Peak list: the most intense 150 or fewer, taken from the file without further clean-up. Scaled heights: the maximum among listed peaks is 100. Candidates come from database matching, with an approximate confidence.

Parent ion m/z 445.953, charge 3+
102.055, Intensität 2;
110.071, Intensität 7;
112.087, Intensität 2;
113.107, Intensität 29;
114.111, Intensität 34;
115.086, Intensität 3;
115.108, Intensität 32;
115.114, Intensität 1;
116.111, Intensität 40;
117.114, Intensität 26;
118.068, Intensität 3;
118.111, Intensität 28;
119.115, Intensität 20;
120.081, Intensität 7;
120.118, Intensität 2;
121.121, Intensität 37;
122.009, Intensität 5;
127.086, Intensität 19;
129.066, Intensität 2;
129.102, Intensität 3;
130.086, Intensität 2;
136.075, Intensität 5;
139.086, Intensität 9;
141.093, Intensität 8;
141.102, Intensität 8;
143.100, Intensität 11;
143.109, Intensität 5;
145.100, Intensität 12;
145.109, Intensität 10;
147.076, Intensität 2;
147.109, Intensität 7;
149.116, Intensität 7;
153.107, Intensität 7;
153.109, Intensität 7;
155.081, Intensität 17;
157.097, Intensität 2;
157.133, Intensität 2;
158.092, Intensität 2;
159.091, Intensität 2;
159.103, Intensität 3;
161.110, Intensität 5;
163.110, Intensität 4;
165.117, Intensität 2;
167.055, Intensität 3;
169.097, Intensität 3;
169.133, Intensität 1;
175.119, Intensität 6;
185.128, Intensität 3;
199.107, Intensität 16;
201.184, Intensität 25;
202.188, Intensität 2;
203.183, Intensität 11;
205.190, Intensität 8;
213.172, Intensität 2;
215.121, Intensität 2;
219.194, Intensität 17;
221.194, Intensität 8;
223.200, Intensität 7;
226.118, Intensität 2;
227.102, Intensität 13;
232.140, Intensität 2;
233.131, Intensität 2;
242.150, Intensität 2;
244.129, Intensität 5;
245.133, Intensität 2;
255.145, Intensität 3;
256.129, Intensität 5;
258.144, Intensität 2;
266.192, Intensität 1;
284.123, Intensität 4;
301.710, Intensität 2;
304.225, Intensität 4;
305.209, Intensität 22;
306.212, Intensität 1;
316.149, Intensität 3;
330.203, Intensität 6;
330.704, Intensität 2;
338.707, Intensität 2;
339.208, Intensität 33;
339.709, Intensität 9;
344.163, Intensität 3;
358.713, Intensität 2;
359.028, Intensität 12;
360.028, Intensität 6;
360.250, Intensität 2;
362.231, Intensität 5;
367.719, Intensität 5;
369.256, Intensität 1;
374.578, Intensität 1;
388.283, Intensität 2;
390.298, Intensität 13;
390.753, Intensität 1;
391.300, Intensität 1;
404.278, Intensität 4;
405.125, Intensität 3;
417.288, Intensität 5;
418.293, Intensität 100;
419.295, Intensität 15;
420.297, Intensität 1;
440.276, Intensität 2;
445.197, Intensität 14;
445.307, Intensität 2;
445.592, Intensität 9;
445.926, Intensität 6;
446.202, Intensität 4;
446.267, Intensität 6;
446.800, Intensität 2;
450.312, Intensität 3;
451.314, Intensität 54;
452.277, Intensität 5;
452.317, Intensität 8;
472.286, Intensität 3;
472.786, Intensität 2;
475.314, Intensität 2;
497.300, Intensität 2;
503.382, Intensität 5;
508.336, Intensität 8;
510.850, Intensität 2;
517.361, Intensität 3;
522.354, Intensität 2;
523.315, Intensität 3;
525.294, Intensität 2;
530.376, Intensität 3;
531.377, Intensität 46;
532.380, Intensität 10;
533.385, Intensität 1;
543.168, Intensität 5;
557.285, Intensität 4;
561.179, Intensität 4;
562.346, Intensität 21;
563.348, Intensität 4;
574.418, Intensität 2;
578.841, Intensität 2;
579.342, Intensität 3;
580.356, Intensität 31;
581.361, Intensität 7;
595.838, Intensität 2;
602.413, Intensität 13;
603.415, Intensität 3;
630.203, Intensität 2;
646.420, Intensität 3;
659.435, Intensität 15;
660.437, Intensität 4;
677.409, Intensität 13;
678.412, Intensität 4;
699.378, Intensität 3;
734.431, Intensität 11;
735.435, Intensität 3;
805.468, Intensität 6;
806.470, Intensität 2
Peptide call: [+304.2054]-IIAGPEK[+304.2054]
Assignment confidence: 0.99
Modified residues: an iTRAQ 8-plex tag on the N-terminus and an iTRAQ 8-plex tag on K7 | Calculated monoisotopic mass: 1334.8383 Da | Explained intensity: 65% | Cleavages seen: 6 of 6 | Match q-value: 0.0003 | Residues whose order the peaks leave open: none
Ion assignments: 102.055 is Imm-E, 113.107 is tag reporter, 114.111 is tag reporter, 115.108 is tag reporter, 115.114 is tag reporter, 116.111 is tag reporter, 117.114 is tag reporter, 118.111 is tag reporter, 119.115 is tag reporter, 120.118 is tag reporter, 121.121 is tag reporter, 127.086 is internal-GP-CO, 129.066 is internal-AG, 155.081 is internal-GP, 157.133 is internal-IA-CO, 185.128 is internal-IA, 199.107 is internal-PE-CO, 226.118 is internal-AGP, 227.102 is internal-PE, 242.150 is internal-IAG, 284.123 is internal-GPE, 305.209 is intact tag, 306.212 is intact tag+i, 330.203 is y3-H2O^2, 330.704 is y3-H2O^2+i, 339.208 is y3^2, 339.709 is y3^2+i, 358.713 is y4-H2O^2, 367.719 is y4^2, 390.298 is a1, 391.300 is a1+i, 418.293 is b1, 419.295 is b1+i, 420.297 is b1+2i, 440.276 is parent-NH3^3, 451.314 is y1, 452.317 is y1+i, 503.382 is a2, 531.377 is b2, 532.380 is b2+i, 533.385 is b2+2i, 562.346 is y2-H2O, 563.348 is y2-H2O+i, 574.418 is a3, 580.356 is y2, 581.361 is y2+i, 602.413 is b3, 603.415 is b3+i, 659.435 is b4, 660.437 is b4+i, 677.409 is y3, 678.412 is y3+i, 734.431 is y4, 735.435 is y4+i, 805.468 is y5, 806.470 is y5+i

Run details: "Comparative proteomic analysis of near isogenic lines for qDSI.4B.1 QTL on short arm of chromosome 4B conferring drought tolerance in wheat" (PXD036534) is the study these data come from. Organism of origin: Triticum aestivum. The sample: strain: near-isogenic line pair qDSI.4B.1-8; material: flag leaf; time: 7 days after anthesis; fraction: 8. The proteins underwent trypsin digestion. What were the spectra measured on? Q Exactive HF.